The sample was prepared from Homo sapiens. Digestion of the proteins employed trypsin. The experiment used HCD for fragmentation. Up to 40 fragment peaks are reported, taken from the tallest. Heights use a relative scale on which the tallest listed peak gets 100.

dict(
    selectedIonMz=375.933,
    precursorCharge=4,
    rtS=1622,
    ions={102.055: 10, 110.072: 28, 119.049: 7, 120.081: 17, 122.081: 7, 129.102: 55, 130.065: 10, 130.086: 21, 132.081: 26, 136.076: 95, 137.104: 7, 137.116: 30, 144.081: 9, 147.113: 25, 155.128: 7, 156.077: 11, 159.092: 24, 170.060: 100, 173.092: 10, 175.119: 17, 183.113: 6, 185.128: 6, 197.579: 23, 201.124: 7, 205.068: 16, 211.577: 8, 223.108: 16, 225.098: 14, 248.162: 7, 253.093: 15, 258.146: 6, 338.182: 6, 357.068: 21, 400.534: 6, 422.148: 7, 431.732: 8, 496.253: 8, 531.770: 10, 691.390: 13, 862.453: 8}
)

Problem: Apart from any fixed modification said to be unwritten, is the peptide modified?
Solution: Negative.

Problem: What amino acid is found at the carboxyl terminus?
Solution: K (lysine).

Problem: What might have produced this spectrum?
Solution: WDHAEGNPRQYK - 99%

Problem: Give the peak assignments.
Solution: [(147.113, "y1"), (691.390, "y5"), (862.453, "y7"), (431.732, "y7^2+"), (496.253, "y8^2+"), (531.770, "y9^2+"), (400.534, "y10^3+"), (129.102, "y1-18"), (130.086, "y1-17"), (102.055, "Imm-E"), (110.072, "Imm-H"), (136.076, "Imm-Y"), (159.092, "Imm-W")]

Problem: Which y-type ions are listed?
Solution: y1, y5, y7, y8, y9 and y10.